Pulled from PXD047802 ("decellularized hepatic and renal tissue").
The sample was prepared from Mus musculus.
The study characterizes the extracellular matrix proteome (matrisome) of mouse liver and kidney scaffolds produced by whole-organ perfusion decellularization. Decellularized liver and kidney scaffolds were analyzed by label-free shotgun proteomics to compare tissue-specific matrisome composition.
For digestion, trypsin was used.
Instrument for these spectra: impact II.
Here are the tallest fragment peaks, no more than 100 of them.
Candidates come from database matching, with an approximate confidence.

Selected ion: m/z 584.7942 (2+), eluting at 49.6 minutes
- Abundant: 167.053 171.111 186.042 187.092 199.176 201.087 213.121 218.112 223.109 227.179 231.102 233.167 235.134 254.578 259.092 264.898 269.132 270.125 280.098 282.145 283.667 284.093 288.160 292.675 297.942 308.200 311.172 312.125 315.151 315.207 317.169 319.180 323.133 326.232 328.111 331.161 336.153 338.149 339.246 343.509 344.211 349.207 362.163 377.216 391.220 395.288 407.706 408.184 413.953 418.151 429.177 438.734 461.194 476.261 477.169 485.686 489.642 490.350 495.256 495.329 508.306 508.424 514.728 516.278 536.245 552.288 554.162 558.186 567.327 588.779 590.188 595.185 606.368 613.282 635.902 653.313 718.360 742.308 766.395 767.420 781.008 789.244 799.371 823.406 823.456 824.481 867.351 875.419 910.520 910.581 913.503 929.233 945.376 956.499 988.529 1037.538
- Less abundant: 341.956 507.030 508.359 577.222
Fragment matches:
y_2 218.112
y_5 516.278
y_8 823.456
b_2 259.092
b_6 653.313
b_7 766.395
b_8 823.406
y_2-NH3 201.087
b_3-H2O 328.111
a_2 231.102
Best hit: EESPPLIGQQA
Estimated confidence: 0.60
Neutral mass: 1167.574 Da